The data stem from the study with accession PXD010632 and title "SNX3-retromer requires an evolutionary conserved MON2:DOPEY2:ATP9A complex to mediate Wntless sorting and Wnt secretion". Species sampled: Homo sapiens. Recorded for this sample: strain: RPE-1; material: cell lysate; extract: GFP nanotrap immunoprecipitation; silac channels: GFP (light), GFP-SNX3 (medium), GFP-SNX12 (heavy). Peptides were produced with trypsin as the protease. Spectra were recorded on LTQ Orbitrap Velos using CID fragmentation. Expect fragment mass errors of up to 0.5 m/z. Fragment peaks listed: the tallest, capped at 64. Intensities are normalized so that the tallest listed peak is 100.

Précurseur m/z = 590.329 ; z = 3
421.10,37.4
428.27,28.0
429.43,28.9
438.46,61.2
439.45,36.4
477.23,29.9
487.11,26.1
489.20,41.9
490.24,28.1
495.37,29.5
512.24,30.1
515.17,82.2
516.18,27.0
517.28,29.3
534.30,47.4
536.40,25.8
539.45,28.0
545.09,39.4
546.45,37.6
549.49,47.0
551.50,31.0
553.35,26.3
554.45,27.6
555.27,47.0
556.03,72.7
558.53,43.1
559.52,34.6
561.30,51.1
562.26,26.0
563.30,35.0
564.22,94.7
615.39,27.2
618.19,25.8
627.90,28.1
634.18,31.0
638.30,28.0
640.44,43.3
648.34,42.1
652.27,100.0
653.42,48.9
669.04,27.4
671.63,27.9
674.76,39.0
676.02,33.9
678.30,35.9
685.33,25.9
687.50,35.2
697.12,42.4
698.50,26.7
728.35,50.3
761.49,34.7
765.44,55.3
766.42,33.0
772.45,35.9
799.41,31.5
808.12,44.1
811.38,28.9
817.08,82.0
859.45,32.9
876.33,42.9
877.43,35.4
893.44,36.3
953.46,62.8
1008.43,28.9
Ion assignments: b4+ (421.10); y3+ (428.27); y4+ (515.17); y4+ iso1 (516.18); b5-NH3+ (517.28); b5+ (534.30); y9++ (561.30); y10++ (618.19); b11++ (627.90); b6+ (648.34); y5+ (652.27); y5+ iso1 (653.42); b12++ (671.63); y11++ (674.76); b7+ (761.49); y6+ (765.44); y6+ iso1 (766.42); b14++ (808.12); y14++ (817.08); y7+ (893.44); y8+ (1008.43)
Plausible peptides:
  K[+8.0142]GQVINLDQLHSSWK[+8.0142] (99%)
Modifications: a heavy SILAC label on K1 and a heavy SILAC label on K15; Formula: C66[13C]12H125N19[15N]4O23; Share of listed intensity explained: 37%; Backbone bonds with an ion: 11 of 14; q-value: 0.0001; Source protein: Protein FAM91A1 (FAM91A1, Q658Y4); Measured neutral mass: 1767.965 Da